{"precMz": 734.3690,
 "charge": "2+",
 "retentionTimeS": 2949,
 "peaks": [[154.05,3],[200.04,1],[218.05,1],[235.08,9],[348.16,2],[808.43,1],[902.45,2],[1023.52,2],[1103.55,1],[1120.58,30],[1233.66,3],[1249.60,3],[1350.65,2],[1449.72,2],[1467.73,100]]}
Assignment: SM[Oxidation]IPSQSRAFQTV
Estimated confidence: confident
Molecular formula: C62H102N18O21S
Precursor mass error: +3.2 ppm
Share of listed intensity explained: 95%
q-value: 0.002
Protein: CXADR-like membrane protein (CLMP, Q9H6B4)
Residues the ladder does not order: S1-M2, S5-Q6, S7-Q11
Peak identities: 235.08: b2+; 348.16: b3+; 808.43: y7+; 1023.52: y9+; 1103.55: y10-NH3+; 1120.58: y10+; 1233.66: y11+; 1249.60: b11+; 1350.65: b12+; 1467.73: prec+

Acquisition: Sample from Homo sapiens. Peptides analyzed as is, no protease digest. For these measurements the instrument was Orbitrap Fusion.